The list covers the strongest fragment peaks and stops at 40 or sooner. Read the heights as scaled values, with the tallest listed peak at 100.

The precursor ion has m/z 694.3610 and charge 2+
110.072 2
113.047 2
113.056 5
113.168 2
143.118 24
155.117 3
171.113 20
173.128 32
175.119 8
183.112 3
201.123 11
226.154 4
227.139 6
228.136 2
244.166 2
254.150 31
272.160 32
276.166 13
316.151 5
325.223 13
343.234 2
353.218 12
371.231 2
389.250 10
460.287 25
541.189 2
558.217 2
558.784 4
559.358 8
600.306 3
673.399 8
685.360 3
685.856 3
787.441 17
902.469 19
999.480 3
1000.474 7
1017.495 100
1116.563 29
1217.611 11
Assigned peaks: 175.119 -> y1 | 276.166 -> y2 | 389.250 -> y3 | 460.287 -> y4 | 559.358 -> y5 | 673.399 -> y6 | 787.441 -> y7 | 902.469 -> y8 | 1017.495 -> y9 | 1116.563 -> y10 | 558.784 -> y10 2+ | 1217.611 -> y11 | 171.113 -> b2 | 272.160 -> b3 | 371.231 -> b4 | 999.480 -> b10 | 1000.474 -> y9-NH3 | 600.306 -> y11-H2O 2+ | 254.150 -> b3-H2O | 353.218 -> b4-H2O | 143.118 -> a2 | 244.166 -> a3 | 343.234 -> a4 | 685.360 -> precursor-H2O 2+ | 173.128 -> int. TV-CO | 183.112 -> int. TV-H2O | 201.123 -> int. TV | 316.151 -> int. TVN[Deamidated] | 685.856 -> precursor-H2O 2+ M+1
Assignment: GLTVN[Deamidated]DNNVALTR, probability 99%
Error: -2.1 ppm; Backbone bonds with an ion: 11 of 12; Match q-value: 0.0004; Residues whose order the peaks leave open: G1-L2

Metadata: Taxonomy: Paracoccus denitrificans SD1. The sample: material: cells. The proteins were cleaved with trypsin. Instrument: Orbitrap Exploris 480 (fragmentation by HCD).